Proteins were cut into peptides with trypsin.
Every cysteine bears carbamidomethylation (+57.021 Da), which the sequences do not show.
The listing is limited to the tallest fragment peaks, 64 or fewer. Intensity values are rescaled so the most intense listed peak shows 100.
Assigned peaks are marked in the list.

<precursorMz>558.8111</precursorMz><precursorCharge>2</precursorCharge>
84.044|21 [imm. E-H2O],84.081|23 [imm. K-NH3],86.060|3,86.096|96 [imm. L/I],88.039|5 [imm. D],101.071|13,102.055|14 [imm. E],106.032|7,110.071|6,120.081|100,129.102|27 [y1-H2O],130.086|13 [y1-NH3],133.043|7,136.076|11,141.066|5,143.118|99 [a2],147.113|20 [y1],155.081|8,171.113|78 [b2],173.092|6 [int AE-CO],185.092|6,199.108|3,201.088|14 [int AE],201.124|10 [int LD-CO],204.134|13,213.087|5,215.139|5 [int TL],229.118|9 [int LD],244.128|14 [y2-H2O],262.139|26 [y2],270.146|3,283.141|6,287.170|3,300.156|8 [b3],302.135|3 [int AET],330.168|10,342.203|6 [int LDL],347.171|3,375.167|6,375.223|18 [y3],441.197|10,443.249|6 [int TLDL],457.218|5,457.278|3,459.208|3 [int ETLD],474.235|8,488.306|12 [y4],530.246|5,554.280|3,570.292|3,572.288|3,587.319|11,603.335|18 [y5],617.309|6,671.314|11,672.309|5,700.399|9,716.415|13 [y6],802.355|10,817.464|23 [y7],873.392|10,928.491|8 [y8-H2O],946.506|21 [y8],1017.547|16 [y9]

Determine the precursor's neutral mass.
1115.608 Da = 2 × (m/z − 1.00728).

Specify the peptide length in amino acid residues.
The peptide has 10 residues.

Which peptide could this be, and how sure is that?
VAETLDLIDK, firm, 99%

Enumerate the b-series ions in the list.
b2 and b3.